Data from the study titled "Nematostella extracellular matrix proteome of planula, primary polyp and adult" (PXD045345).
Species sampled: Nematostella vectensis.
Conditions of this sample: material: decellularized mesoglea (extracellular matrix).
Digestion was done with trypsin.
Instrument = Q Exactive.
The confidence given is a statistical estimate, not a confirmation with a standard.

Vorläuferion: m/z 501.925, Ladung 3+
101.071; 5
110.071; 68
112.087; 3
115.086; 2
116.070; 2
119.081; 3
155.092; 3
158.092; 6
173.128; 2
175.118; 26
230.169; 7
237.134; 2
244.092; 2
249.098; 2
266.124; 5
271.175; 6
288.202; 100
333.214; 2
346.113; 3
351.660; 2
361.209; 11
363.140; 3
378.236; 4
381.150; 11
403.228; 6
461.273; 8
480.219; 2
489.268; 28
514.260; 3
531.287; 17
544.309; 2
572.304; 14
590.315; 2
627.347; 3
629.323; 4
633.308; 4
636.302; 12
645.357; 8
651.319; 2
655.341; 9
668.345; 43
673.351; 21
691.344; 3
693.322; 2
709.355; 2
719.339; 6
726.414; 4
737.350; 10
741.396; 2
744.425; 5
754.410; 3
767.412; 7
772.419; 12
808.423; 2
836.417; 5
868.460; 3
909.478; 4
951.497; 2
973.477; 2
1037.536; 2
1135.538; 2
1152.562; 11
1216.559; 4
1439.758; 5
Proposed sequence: [+229.1629]-MQM[+15.9949]TVHQDIR
Estimated confidence: secure, 99%
Modified residues: a TMT 6/10/11-plex tag on the N-terminus and oxidation on M3 | Explained intensity: 85% | Backbone bonds with an ion: 9 of 9 | Protein: Uncharacterized protein (NEMVEDRAFT_v1g246962, A7SRM2) | Taxon: Nematostella vectensis
Ions assigned: y2 at 288.202; Imm-H at 110.071; y5 at 668.345; b2 at 489.268; y1 at 175.118; b4-CH4SO at 673.351; y4 at 531.287; b3-CH4SO at 572.304; b3 at 636.302; b5-CH4SO at 772.419; b1 at 361.209; HQD internal at 381.150; b8-CH4SO at 1152.562; b4 at 737.350; a2 at 461.273; y6 at 767.412; cleaved tag at 230.169; y2-NH3 at 271.175; y1-NH3 at 158.092; y3 at 403.228; b4-H2O at 719.339; Imm-Q at 101.071; HQ internal at 266.124; b5 at 836.417; b6-CH4SO at 909.478; b8 at 1216.559; y7 at 868.460; y4-NH3 at 514.260; Imm-R-NH3 at 112.087; a1 at 333.214; VH internal at 237.134; QD internal at 244.092; a5 at 808.423; a4 at 709.355; b6 at 973.477; b7-CH4SO at 1037.536; y5-NH3 at 651.319; y8-CH4SO at 951.497; VHQD internal at 480.219